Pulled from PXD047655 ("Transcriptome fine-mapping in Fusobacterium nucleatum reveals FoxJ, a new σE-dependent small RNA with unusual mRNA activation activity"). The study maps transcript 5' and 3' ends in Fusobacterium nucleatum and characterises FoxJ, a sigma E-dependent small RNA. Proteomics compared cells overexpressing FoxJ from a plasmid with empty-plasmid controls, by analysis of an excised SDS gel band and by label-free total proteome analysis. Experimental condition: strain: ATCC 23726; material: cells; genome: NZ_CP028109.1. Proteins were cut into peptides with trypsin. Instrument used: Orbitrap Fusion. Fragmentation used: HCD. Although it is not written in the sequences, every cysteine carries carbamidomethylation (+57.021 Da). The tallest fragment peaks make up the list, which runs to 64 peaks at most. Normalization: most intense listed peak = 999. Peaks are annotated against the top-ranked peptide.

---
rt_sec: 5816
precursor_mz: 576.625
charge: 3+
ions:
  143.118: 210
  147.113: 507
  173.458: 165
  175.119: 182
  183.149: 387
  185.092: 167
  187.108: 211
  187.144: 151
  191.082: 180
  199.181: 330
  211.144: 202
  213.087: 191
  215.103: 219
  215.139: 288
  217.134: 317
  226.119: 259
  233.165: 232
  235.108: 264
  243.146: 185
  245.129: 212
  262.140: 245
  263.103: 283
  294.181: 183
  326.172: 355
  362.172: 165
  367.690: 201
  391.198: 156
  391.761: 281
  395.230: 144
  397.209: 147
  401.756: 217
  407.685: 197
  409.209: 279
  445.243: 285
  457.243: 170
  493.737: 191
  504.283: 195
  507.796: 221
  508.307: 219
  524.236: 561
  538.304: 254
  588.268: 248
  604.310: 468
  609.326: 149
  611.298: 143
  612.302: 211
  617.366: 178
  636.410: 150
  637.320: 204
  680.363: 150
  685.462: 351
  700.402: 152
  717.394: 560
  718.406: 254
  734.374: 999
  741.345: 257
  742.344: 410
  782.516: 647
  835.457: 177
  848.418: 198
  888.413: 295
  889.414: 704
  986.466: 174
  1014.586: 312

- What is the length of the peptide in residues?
  Number of residues: 14.

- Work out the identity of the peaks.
  147.113,y1+ +K
262.140,y2+ +D
409.209,y3+ +F
524.236,y4+ +D
637.320,y5+ +I
734.374,y6+ +P
367.690,y6++
848.418,y7+ +N
243.146,b2+ +NK
457.243,b4+ +VD
604.310,b5+ +F
717.394,b6+ +L
391.198,y3-H2O+
226.119,b2-NH3+
326.172,PID internal
362.172,VDF internal
588.268,PIDFD internal

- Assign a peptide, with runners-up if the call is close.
  NKVDFLYNPIDFDK - very high, 99%

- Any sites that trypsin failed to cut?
  Count: 1. Location: after K2.

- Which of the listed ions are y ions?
  y1, y2, y3, y4, y5, y6 and y7.

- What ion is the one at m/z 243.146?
  The peak at m/z 243.146 comes from b2+, that is, the first 2 residues (NK), charge 1+.

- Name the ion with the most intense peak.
  At m/z 734.374 the ion is y6+, which denotes the last 6 residues (PIDFDK), charge 1+.